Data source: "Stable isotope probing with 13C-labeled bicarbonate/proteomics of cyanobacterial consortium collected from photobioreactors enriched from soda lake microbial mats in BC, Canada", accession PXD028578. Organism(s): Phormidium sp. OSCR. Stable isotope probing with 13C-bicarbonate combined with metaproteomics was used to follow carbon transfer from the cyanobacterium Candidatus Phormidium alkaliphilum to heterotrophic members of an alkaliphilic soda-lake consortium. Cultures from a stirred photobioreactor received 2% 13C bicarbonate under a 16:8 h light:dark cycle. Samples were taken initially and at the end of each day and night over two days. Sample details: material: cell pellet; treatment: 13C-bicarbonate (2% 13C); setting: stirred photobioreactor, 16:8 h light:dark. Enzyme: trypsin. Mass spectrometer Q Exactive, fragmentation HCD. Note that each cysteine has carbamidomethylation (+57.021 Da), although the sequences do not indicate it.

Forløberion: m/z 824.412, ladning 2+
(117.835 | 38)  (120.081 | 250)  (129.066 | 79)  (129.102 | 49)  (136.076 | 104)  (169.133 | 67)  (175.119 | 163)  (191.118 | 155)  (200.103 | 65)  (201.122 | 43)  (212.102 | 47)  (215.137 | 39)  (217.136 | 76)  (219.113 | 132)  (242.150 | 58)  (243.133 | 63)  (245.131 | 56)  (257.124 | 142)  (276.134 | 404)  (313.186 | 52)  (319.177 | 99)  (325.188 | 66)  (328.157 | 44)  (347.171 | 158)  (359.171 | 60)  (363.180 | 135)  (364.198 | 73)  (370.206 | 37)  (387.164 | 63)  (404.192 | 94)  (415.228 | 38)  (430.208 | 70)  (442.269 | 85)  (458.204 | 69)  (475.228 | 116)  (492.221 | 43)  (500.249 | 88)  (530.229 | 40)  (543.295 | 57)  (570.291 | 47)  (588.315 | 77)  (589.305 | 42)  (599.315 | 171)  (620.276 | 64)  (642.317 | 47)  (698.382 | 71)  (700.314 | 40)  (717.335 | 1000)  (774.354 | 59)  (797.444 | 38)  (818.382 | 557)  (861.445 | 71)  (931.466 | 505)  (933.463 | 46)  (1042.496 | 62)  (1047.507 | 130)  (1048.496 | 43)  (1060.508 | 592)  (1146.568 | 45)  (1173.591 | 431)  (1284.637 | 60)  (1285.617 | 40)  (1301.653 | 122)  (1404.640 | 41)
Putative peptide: AFGAQLELTPGAEGMR - 99%
Molecular formula: C71H114N20O23S | Monoisotopic mass: 1646.8086 Da | Explained intensity: 73% | Residues whose order the peaks leave open: A1-F2, G11-A12, G14-M15
Fragment matches: 175.119 (y1), 363.180 (y3), 492.221 (y4), 620.276 (y6), 717.335 (y7), 818.382 (y8), 931.466 (y9), 1060.508 (y10), 1173.591 (y11), 1301.653 (y12), 219.113 (b2), 276.134 (b3), 347.171 (b4), 475.228 (b5), 588.315 (b6), 700.314 (y7-NH3), 1042.496 (y10-H2O), 458.204 (b5-NH3), 191.118 (a2), 319.177 (a4), 129.066 (internal GA), 200.103 (internal AQ), 215.137 (internal LT), 242.150 (internal QL), 243.133 (internal LE), 257.124 (internal GAQ), 313.186 (internal AQL), 370.206 (internal GAQL), 404.192 (internal FGAQ), 120.081 (imm(F))